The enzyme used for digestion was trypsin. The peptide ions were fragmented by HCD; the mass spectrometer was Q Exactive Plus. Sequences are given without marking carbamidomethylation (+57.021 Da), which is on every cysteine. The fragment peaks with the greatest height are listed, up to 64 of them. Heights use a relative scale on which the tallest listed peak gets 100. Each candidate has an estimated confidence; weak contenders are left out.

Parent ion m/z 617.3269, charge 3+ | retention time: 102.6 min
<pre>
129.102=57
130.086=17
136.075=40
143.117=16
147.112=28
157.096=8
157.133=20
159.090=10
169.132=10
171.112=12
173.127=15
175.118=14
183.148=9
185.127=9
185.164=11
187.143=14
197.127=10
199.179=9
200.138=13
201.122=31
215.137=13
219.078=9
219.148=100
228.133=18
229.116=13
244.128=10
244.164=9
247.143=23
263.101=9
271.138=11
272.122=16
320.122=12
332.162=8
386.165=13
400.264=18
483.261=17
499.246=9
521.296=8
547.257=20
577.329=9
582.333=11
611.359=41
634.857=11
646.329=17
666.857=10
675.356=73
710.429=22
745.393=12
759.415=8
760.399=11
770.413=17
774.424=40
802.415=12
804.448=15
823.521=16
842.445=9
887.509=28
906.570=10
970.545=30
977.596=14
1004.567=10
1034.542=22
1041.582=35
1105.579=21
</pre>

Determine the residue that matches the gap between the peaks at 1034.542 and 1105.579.
Gap: 71.037 | Match: alanine (A) | Residue mass: 71.037

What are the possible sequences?
VFDGVNLAM[Oxidation]LVGAM[Oxidation]PRK
Certainty: confident

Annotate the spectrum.
147.112 = y1, 400.264 = y3, 675.356 = y6, 774.424 = y7, 887.509 = y8, 1034.542 = y9, 1105.579 = y10, 666.857 = y12²⁺, 802.415 = y15²⁺, 247.143 = b2, 129.102 = y1-H2O, 130.086 = y1-NH3, 611.359 = y6-CH4SO, 710.429 = y7-CH4SO, 970.545 = y9-CH4SO, 1041.582 = y10-CH4SO, 634.857 = y12-CH4SO²⁺, 770.413 = y15-CH4SO²⁺, 219.148 = a2, 228.133 = internal VGA, 271.138 = internal GVN, 272.122 = internal DGV, 320.122 = internal FDG, 332.162 = internal LAM[Oxidation], 386.165 = internal DGVN

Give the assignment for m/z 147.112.
Ion y1 is the peak at m/z 147.112: the last residue (K), charge 1+.

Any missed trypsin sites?
The count is 1, after R16.

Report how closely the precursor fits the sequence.
Compared with the calculated m/z (617.3269), the error amounts to -0.1 ppm.